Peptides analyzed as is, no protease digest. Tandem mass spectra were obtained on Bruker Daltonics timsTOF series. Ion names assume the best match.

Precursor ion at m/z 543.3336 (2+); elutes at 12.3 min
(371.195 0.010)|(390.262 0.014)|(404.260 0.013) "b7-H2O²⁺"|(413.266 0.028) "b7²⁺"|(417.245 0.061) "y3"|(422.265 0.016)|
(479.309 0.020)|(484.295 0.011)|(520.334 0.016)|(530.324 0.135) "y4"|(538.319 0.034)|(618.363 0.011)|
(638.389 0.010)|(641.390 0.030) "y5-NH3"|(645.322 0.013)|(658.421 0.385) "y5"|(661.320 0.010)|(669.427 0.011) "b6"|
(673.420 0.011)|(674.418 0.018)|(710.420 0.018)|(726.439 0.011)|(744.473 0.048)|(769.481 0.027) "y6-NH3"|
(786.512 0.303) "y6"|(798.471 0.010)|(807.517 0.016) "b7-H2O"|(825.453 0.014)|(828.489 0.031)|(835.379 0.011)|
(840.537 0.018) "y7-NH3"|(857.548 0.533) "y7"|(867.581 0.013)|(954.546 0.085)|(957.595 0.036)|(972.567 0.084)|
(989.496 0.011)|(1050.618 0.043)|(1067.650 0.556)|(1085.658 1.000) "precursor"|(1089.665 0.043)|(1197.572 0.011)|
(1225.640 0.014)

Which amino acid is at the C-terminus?
Leucine or isoleucine (L/I).

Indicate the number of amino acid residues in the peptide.
9 amino acid residues.

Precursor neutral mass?
The value is 1084.653 Da, the product of (m/z − 1.00728) and 2.

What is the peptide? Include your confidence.
EVAKKIREL [very strong, 99%]

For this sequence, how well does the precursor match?
The error is -7.2 ppm relative to the theoretical m/z of 543.3375.

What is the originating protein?
E3 ubiquitin-protein ligase HERC2 (HERC2, O95714), residues 3900 to 3908.